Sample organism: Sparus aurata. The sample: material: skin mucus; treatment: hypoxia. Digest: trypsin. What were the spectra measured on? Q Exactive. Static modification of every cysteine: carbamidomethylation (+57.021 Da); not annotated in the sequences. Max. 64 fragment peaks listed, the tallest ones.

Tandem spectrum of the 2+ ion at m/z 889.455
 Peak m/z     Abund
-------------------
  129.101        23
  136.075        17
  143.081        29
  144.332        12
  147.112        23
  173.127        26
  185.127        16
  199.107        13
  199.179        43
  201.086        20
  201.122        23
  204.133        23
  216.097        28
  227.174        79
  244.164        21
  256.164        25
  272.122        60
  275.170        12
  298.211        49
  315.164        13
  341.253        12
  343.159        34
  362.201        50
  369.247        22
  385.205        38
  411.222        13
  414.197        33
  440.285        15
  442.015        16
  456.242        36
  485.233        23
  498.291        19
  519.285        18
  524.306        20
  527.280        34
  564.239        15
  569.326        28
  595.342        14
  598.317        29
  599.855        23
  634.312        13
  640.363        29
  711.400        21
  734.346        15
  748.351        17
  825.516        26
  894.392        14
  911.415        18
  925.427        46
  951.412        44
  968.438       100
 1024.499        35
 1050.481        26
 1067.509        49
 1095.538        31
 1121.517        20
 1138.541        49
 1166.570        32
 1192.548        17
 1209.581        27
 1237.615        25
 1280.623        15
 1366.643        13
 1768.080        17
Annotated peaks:
129.10  y1-H2O
136.08  immonium Y
143.08  internal AA
147.11  y1
185.13  internal LA
199.18  a2
201.09  internal AE
204.13  y2
216.10  internal SAG
227.17  b2
256.16  internal LAA
272.12  internal AAE
275.17  y3
298.21  b3
341.25  a4
343.16  internal AAEA
362.20  y4
369.25  b4
385.21  internal LAAE
498.29  b5
519.29  y5
569.33  b6
634.31  y6
640.36  b7
711.40  b8
748.35  y7
894.39  y8-NH3
911.42  y8
951.41  y9-NH3
968.44  y9
1050.48  y10-NH3
1067.51  y10
1121.52  y11-NH3
1138.54  y11
1192.55  y12-NH3
1209.58  y12
1280.62  y13
Top candidate: LLAAEAAAVGYNDR[+0.9840]SAGK [fairly high]
Mods: citrullination on R14; Chemical formula: C76H124N22O27; Monoisotopic mass: 1776.9006 Da; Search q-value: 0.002; Protein: Desmoplakin b (LOC115591463, A0A671W225); Protein positions: 2548-2565; Order not shown by the fragments: none